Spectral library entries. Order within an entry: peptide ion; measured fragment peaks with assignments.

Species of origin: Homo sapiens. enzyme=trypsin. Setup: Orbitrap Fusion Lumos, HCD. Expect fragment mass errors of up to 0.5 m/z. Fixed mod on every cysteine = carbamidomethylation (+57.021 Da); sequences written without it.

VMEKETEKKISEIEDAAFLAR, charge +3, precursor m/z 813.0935
173.1 20
175.2 42 "y1"
183.1 21
203.1 97 "a2"
204.1 25
214.0 17
229.0 16
231.1 37 "b2"
233.1 15
240.1 62
242.1 22
257.2 15
258.1 27
261.1 22
284.0 16
330.1 14
342.2 16 "y3-NH3 or b3-H2O"
360.1 14 "b3"
387.2 15
426.1 15
469.2 18
506.3 19 "y4"
572.1 14
577.4 33 "y5"
592.4 16
599.3 14 "b5-H2O"
608.8 16 "b10++"
616.3 15
617.3 16 "b5"
648.4 61 "y6"
649.2 15 "y6 iso1"
649.7 22
694.1 20
724.3 45
727.4 16
729.4 15
745.8 14
763.3 33 "y7"
763.7 25
807.2 23 "precursor-H2O+++"
837.4 14
847.4 17 "b7"
892.5 79 "y8"
893.4 28 "y8 iso1"
945.5 17
975.5 21 "b8"
990.8 18
1005.5 57 "y9"
1006.6 33 "y9 iso1"
1040.4 16 "b18++"
1083.6 15
1104.8 15
1134.6 35 "y10"
1204.6 17 "y11-NH3"
1221.7 100 "y11"
1222.6 71 "y11 iso1"
1223.7 32
1316.7 14 "y12-H2O"
1334.7 54 "y12"
1335.7 39 "y12 iso1"
1336.7 23
1337.7 13
1462.8 22 "y13"
1463.8 16 "y13 iso1"
Confidence in the match: 99%

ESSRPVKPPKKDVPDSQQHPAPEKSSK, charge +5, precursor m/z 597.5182
169.1 40
226.0 26
227.0 28
228.1 20
234.2 21 "y2"
319.3 23
321.0 23 "y3"
323.3 20
333.1 27
355.2 22
422.7 29
432.3 23
442.1 31
444.9 22
449.3 32 "y4"
482.3 20
513.0 43 "y14+++"
513.6 22
547.5 22
554.5 23
568.3 35
578.3 21 "y5"
588.1 21
589.2 27
592.2 21
594.2 56 "precursor-H2O^5"
608.9 25
610.3 51
610.7 27
611.5 27
637.2 20
638.3 46
639.3 34
655.3 25
656.2 24
657.3 27 "y6-H2O"
662.1 26
662.6 43 "y12++"
665.2 30
665.5 32
666.3 24
666.7 21
675.4 100 "y6"
676.5 27 "y6 iso1"
693.1 21
702.0 24 "y19+++"
702.6 44
710.6 23
714.9 26
715.8 27
719.7 21 "y13++"
734.2 28 "y20+++"
735.0 20
766.4 56 "b7-H2O"
767.3 31 "b7-H2O iso1"
768.4 43 "y14++"
768.8 25
769.3 32
784.4 44 "b7"
785.3 32
843.4 80 "y8"
844.4 41 "y8 iso1"
875.7 22 "y16++"
939.4 21 "y17++"
Confidence in the match: 99%

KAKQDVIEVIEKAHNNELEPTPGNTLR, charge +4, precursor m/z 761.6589
171.1 22
185.2 11
199.2 12
200.1 18 "b2"
329.2 40 "y6++"
389.2 11 "y3"
439.2 12
448.0 17
457.2 19
506.2 17
519.0 10
560.3 20 "y5"
590.2 11
606.4 10
641.2 10
644.1 10
649.7 18
650.8 10
657.3 100 "y6"
658.2 29 "y6 iso1"
658.7 15
659.3 11
666.2 10
670.4 12 "b6"
671.3 14
672.5 10
678.1 12
681.3 11
681.9 12
690.0 14
729.8 13
742.5 12
758.5 21 "y7"
767.9 15
781.4 13
783.2 11
791.5 10
837.5 15 "y8-H2O"
844.4 20
855.4 98 "y8"
856.4 56 "y8 iso1"
856.9 12
857.3 11
873.9 13
891.4 11
898.4 11
930.6 10
936.3 16
951.3 10
974.4 11
975.1 18
980.2 11
984.8 11
987.2 13
1011.6 21 "b9"
1012.5 15 "b9 iso1"
1013.7 15
1016.5 10
1049.6 13
1053.4 10
1060.0 12
1095.5 20
1126.7 12
1154.8 11
Confidence in the match: 99%

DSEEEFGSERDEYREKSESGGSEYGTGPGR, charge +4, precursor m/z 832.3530
175.0 37 "y1 or a2"
185.0 16 "b2-H2O"
199.0 10
203.1 15 "b2"
217.1 15
241.0 10
259.1 11
314.1 22 "b3-H2O"
329.2 12 "y3"
332.1 11 "b3"
345.1 8
386.2 37 "y4"
387.1 10 "y4 iso1"
487.2 36 "y5"
544.2 100 "y6"
545.3 25 "y6 iso1"
590.2 8 "b5"
690.3 8 "y7-NH3"
707.2 47 "y7"
708.3 17 "y7 iso1"
836.4 16 "y8"
859.0 8
864.3 11 "y24+++ or b8-NH3"
865.2 11
907.5 8
913.5 47 "y25+++"
914.3 20
944.0 8
944.8 8
950.1 10 "y18-H2O++ or y26-H2O+++"
950.9 8
956.0 9
956.5 35 "y26+++"
957.0 8
959.4 10 "y18++"
981.5 8
993.3 26
993.8 17
994.2 8
998.9 14
999.4 20
999.7 51
1000.2 15
1006.9 9
1008.5 9
1016.0 9
1030.7 12
1036.0 9
1036.6 17
1037.3 12 "y11 or b17++"
1042.0 8
1042.7 46
1043.3 8
1071.3 8
1071.9 12
1080.4 11
1102.5 11
1125.9 8
1146.0 9
1203.4 9
1310.5 16 "b23++"
1311.0 12
1311.5 17
1312.0 10
Confidence in the match: 99%

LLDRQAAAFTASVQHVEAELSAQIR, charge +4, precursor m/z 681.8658
157.9 16
159.0 23
173.1 16
175.1 19 "y1"
186.1 17
187.0 15
199.2 30 "a2"
201.2 16
215.0 23
221.1 30
228.1 16
242.3 16
249.1 24
302.1 19
335.1 22
365.1 14
384.5 14
399.1 18 "y3-NH3"
451.2 15
487.2 19 "y4"
487.9 14
498.1 14 "b4"
551.3 19
555.1 17
564.4 19
574.3 54 "y5"
623.3 17 "b12++"
626.7 32
627.3 26
655.4 32
668.1 14
687.3 30 "y6"
688.2 14 "y6 iso1"
697.4 27 "b6"
698.5 18
740.8 21 "y13++ or b21-H2O+++"
751.8 19
768.4 45 "b7"
769.4 19 "b7 iso1"
784.4 20 "y14++"
811.5 24
812.4 24
815.2 14
819.3 21 "y15++"
834.9 14
839.4 100 "b8"
840.2 21
840.6 38
841.2 14
871.0 17
887.5 51 "y8"
888.4 22 "y8 iso1"
919.5 25 "b17++"
920.5 22
986.4 29 "b9"
987.6 22 "b9 iso1"
1016.6 92 "y9"
1017.5 37 "y9 iso1"
1018.5 24
1019.5 19
1115.7 66 "y10"
1116.6 39 "y10 iso1"
1252.8 22 "y11"
1253.6 35
Confidence in the match: 99%